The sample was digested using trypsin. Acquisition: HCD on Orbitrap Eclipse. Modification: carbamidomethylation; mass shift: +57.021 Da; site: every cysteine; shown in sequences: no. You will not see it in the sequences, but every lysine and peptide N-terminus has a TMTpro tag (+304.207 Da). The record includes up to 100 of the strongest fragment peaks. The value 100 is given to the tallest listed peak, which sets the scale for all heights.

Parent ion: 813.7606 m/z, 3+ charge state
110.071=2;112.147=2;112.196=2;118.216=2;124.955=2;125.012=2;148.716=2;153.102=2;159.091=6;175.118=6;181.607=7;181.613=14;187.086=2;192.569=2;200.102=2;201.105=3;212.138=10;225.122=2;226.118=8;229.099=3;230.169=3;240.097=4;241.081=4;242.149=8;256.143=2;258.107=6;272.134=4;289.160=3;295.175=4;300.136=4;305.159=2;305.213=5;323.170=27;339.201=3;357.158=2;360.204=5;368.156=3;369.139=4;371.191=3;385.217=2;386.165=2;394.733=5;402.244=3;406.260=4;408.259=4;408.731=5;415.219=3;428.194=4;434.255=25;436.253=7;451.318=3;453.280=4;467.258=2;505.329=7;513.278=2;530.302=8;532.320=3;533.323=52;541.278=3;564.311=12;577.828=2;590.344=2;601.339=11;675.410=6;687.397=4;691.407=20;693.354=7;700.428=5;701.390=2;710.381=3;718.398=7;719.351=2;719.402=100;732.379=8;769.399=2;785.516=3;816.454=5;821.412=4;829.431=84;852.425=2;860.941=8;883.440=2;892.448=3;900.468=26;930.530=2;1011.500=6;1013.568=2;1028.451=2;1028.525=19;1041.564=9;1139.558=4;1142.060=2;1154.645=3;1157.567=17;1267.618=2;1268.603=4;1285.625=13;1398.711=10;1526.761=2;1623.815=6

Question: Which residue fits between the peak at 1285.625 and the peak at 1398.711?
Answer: Delta = 113.086; match: leucine or isoleucine (L/I) (residue mass 113.084).

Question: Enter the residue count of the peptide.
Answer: It has 19 residues.

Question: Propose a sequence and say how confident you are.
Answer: {"EVWPPQLQEQAPMAGALNR": "99%"}

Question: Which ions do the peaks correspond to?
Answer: 719.402 [b3] | 829.431 [y8] | 533.323 [b2] | 323.170 [int(PPQ)] | 900.468 [y9] | 434.255 [b1] | 691.407 [a3] | 1028.525 [y10] | 1157.567 [y11] | 1285.625 [y12] | 564.311 [int(PPQLQ)] | 601.339 [y6] | 1398.711 [y13] | 1041.564 [b6] | 860.941 [y16^2+] | 732.379 [y7] | 226.118 [int(PQ)] | 530.302 [y5] | 242.149 [int(QL)] | 505.329 [a2] | 693.354 [int(PPQLQE)] | 436.253 [int(PPQL)] | 159.091 [W immonium] | 1011.500 [y10-17] | 1623.815 [y15] | 175.118 [y1] | 258.107 [int(QE)] | 816.454 [b4] | 305.213 [tag ion] | 428.194 [int(QAPM)] | 272.134 [y2-17] | 406.260 [a1] | 240.097 [int(QE-18)] | 1268.603 [y12-17] | 300.136 [int(APM)] | 1139.558 [y11-18] | 1154.645 [b7] | 371.191 [int(LQE)] | 402.244 [y3] | 339.201 [int(PQL)] | 415.219 [y8^2+] | 229.099 [int(PM)] | 201.105 [int(PM-28)] | 289.160 [y2] | 541.278 [int(PMAGAL)] | 368.156 [int(QEQ-18)] | 357.158 [int(PMAG)] | 385.217 [y3-17] | 883.440 [y9-17] | 200.102 [int(QA)] | 1267.618 [y12-18] | 1526.761 [y14] | 701.390 [b3-18] | 467.258 [int(PQLQ)] | 852.425 [y16-17^2+] | 386.165 [int(QEQ)] | 1013.568 [a6] | 513.278 [y5-17]

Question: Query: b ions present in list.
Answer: b1, b2, b3, b4, b6 and b7.

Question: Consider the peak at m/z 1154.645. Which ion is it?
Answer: m/z 1154.645 is due to b7, that is, the first 7 residues (EVWPPQL), charge 1+.

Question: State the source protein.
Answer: C-type lectin domain family 18 member A (CLEC18A, A5D8T8), residues 27 to 45; it is shared, with other genes numbering 2.